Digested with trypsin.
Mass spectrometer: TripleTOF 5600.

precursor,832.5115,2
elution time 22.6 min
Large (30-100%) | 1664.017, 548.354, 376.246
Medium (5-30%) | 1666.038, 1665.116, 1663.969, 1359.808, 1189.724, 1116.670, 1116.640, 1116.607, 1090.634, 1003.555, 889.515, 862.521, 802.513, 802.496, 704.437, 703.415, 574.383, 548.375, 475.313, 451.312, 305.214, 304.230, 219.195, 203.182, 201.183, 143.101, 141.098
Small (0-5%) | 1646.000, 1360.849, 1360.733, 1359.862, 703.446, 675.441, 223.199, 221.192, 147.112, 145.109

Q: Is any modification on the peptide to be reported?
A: Yes, as follows: an iTRAQ 8-plex tag on the N-terminus and an iTRAQ 8-plex tag on K10.

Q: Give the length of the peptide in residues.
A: Number of residues: 10.

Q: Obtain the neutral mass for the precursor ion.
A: From (m/z − 1.00728) × 2 we get 1663.008 Da.

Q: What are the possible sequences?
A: [+304.2054]-AVVEVSNLPK[+304.2054] [99%]

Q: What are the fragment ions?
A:
- tag ion, 305.214
- b1+, 376.246
- y1+, 451.312
- b2+, 475.313
- y2+, 548.375
- b3+, 574.383
- b4+, 703.415
- b5+, 802.496
- y5+, 862.521
- b6+, 889.515
- b7+, 1003.555
- y7+, 1090.634
- b8+, 1116.670
- y8+, 1189.724
- precursor+, 1664.017

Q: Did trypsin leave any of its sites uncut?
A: Zero missed sites.

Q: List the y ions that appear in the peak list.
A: y1, y2, y5, y7 and y8.